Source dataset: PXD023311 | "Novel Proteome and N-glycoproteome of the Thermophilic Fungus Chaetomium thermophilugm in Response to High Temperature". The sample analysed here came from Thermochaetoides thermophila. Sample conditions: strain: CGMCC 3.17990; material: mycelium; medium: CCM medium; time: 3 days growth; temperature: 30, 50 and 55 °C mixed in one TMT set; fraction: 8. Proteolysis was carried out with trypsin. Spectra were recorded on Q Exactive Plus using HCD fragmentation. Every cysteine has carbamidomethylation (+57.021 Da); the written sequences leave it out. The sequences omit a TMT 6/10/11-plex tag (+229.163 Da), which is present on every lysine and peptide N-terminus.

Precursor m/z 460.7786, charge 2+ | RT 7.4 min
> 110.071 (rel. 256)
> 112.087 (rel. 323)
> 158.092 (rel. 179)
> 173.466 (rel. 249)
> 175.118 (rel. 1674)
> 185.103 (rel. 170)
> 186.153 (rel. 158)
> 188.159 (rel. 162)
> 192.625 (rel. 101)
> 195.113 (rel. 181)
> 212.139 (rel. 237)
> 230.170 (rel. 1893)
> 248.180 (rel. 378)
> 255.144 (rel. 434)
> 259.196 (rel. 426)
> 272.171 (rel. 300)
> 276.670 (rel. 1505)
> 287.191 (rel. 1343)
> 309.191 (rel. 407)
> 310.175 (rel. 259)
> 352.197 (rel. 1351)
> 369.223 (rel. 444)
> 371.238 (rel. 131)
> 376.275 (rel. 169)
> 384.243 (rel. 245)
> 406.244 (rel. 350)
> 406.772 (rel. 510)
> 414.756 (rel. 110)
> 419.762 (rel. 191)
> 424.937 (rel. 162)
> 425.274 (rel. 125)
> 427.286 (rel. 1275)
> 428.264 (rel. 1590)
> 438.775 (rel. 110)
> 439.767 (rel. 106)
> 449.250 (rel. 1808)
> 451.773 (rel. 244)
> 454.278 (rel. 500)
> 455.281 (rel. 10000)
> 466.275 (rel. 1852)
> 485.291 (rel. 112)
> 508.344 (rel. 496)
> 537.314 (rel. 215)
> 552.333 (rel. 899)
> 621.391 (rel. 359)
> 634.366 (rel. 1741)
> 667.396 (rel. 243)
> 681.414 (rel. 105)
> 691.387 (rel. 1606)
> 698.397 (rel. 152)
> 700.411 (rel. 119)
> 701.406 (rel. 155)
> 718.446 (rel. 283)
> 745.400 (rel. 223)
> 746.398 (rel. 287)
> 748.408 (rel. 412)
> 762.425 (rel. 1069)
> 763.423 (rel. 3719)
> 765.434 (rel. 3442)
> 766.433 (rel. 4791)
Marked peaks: y1 +R = 175.118, y2 +P = 272.171, y3 +P = 369.223, y4 +P = 466.275, y5 +A = 537.314, y6 +P = 634.366, b1 +G = 287.191, b2 +P = 384.243, b3 +A = 455.281, b4 +P = 552.333, y1-NH3 = 158.092, y2-NH3 = 255.144, y3-NH3 = 352.197, y4-NH3 = 449.250, a1 = 259.196, a3 = 427.286, p-H2O++ = 451.773, int(PP) = 195.113, imm. R-NH3 = 112.087, tag ion = 230.170
Interpretation: GPAPPPR (confidence 0.99)
Modified residues: only the fixed ones
Molecular formula: C39[13C]4H70N11[15N]O10
Calculated monoisotopic mass: 919.5442 Da
Error: -1.7 ppm
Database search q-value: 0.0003
Organism: Chaetomium thermophilum
Precursor neutral mass: 919.543 Da
Residues the ladder does not order: none